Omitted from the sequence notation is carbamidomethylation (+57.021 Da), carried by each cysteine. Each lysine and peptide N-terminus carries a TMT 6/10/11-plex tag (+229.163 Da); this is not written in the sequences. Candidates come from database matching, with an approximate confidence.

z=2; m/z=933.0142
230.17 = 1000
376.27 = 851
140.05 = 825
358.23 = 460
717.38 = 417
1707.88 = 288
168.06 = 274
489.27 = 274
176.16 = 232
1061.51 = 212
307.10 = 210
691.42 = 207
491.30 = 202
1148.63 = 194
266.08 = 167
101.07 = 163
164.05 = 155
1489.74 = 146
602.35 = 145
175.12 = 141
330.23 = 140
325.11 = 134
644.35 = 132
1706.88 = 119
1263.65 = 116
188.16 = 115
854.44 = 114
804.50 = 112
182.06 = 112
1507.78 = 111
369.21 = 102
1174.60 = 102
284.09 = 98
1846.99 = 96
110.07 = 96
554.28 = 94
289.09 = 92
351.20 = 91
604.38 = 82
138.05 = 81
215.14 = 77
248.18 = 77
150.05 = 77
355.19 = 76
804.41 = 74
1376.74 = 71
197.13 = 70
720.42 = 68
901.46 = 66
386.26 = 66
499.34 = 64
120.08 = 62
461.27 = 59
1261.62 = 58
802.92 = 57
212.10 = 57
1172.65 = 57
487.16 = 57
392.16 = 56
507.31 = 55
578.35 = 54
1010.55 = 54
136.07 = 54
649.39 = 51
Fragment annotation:
ion	m/z
y1 +K	376.27
y2 +D	491.30
y3 +I	604.38
y4 +S	691.42
y5 +L	804.50
y8 +SEQ	1148.63
y9 +D	1263.65
y10 +I	1376.74
y11 +M	1507.78
b1 +Q	358.23
b2 +M	489.27
b3 +I	602.35
b4 +D	717.38
b5 +S	804.41
b7 +EQ	1061.51
b8 +L	1174.60
b9 +S	1261.62
b11 +ID	1489.74
a1	330.23
a2	461.27
imm. Q	101.07
cleaved tag	230.17
Call: QMIDSEQLSIDK
Match probability: 90%
Could also be: none
Mods: only the fixed ones
Monoisotopic mass: 1864.0018 Da
Matched intensity: 51%
Order taken from the database: E6-Q7

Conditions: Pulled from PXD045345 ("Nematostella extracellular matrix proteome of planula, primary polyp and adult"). This sample is of Nematostella vectensis origin. Sample conditions: material: decellularized mesoglea (extracellular matrix). Digestion protease: trypsin. Instrument = Q Exactive.